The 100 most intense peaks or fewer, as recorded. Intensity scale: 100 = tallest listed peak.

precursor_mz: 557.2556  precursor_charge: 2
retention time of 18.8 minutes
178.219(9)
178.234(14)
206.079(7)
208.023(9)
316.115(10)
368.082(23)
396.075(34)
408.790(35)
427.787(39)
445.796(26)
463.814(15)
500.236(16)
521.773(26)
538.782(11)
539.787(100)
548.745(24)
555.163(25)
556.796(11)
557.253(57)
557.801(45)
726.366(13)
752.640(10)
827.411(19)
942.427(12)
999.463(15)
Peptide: NGDTMEYRK [confident, 99%]
PTMs: none; Calculated monoisotopic mass: 1112.4921 Da; Share of listed intensity explained: 24%; Bonds covered: 3 of 8; From protein: Talin-1 (Tln1, P26039); Residues: 75-83; Order not fixed by the main ion series: G2-D3, M5-K9
Identified fragments: 726.366: y5; 827.411: y6 +T; 999.463: y8 +GD; 500.236: y8++; 548.745: parent-NH3++; 557.253: parent++

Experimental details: The sample is from Mus musculus. The sample: strain: MIN6; material: small extracellular vesicles from beta cells; treatment: pro-inflammatory cytokines. Proteins were cut into peptides with trypsin. Spectra from Orbitrap Fusion Lumos, fragmentation method HCD.